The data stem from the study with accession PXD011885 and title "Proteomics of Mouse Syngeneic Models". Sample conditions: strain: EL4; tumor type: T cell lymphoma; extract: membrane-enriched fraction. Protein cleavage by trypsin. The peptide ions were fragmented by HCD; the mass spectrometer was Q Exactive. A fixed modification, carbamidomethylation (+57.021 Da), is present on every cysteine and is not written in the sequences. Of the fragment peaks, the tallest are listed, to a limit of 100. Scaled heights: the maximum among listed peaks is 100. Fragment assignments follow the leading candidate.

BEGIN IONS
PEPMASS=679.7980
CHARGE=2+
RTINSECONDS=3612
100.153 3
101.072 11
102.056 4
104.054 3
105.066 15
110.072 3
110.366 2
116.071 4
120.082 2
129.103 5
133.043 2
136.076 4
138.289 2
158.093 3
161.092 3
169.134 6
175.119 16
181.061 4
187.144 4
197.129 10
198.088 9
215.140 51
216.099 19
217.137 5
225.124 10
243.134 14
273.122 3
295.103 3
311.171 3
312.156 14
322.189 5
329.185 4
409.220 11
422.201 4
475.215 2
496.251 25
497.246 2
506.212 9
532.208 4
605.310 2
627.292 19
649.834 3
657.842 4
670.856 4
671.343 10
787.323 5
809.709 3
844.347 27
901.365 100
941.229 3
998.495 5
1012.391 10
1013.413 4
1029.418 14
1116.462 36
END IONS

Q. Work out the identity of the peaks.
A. y1 (175.12), y2 (322.19), y3 (409.22), y4 (496.25), y5 (627.29), y6 (787.32), y7 (844.35), y8 (901.37), y9 (1029.42), y10 (1116.46), b2 (243.13), y1-NH3 (158.09), y9-NH3 (1012.39), y9-H2O 2+ (506.21), b2-H2O (225.12), b3-H2O (312.16), a1 (102.06), a2 (215.14), int(SQ-H2O) (198.09), int(SQ) (216.10), int(SQG) (273.12), int(LSQ-H2O) (311.17), int(LSQ) (329.19), imm. Q (101.07), imm. M (104.05), imm. F (120.08), imm. C(cam) (133.04)

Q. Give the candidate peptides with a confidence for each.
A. ELSQGGCMSSFR
Match confidence: firm

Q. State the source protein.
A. Transmembrane protein 209 (Tmem209, Q8BRG8), residues 416 to 427.

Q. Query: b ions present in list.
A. b2.

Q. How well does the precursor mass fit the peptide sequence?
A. Taking 679.7950 as the calculated m/z, the error equals +4.4 ppm.